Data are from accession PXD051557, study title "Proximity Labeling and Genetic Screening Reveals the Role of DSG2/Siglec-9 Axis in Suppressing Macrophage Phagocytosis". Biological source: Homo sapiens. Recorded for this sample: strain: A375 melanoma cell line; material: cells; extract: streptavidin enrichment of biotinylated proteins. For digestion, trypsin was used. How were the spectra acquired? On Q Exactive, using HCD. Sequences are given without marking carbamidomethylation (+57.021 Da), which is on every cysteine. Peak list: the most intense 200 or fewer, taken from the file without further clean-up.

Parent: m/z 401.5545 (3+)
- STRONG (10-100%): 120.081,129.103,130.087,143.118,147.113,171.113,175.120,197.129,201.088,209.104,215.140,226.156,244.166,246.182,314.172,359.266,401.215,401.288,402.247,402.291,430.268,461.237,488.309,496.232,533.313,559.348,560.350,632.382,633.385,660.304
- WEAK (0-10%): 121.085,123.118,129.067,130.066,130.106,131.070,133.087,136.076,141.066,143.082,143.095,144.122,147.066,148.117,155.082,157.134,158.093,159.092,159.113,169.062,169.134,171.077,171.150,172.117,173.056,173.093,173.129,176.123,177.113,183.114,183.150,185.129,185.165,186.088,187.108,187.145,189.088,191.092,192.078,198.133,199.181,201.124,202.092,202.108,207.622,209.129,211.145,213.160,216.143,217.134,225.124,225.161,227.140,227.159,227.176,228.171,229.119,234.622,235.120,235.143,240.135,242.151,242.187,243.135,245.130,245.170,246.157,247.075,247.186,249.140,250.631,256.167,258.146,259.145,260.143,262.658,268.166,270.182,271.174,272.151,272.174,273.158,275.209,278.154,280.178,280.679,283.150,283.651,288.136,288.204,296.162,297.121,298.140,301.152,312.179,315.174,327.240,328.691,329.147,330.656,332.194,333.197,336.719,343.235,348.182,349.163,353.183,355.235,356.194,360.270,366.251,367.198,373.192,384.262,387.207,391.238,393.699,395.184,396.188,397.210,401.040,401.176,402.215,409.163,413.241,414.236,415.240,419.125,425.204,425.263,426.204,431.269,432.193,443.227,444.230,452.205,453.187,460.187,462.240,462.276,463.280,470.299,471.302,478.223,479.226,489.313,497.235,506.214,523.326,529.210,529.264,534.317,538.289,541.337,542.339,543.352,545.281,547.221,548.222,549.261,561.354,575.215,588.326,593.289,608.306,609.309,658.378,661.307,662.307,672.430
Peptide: IKGDMDISVPK (99%)
Mods: none
Elemental formula: C52H91N13O17S
Theoretical neutral mass: 1201.6377 Da
Cleavages seen: 8 of 10
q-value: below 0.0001
Taxon: Homo sapiens
Observed mass: 1201.642 Da
Explained peaks:
* 129.103 = y1-H2O
* 130.087 = y1-NH3
* 130.106 = y1-H2O 13C
* 147.113 = y1
* 148.117 = y1 13C
* 207.622 = b4++
* 225.161 = b2-NH3
* 226.156 = y2-H2O
* 227.140 = y2-NH3
* 227.159 = y2-H2O 13C
* 242.187 = b2
* 244.166 = y2
* 245.170 = y2 13C
* 301.152 = int(KGD)
* 330.656 = b6++
* 343.235 = y3
* 397.210 = b4-NH3
* 413.241 = y4-NH3
* 414.236 = b4
* 415.240 = b4 13C
* 419.125 = int(GDMD)
* 430.268 = y4
* 431.269 = y4 13C
* 432.193 = int(KGDM)
* 543.352 = y5
* 545.281 = b5
* 658.378 = y6
* 660.304 = b6
* 661.307 = b6 13C
* 662.307 = b6 13C2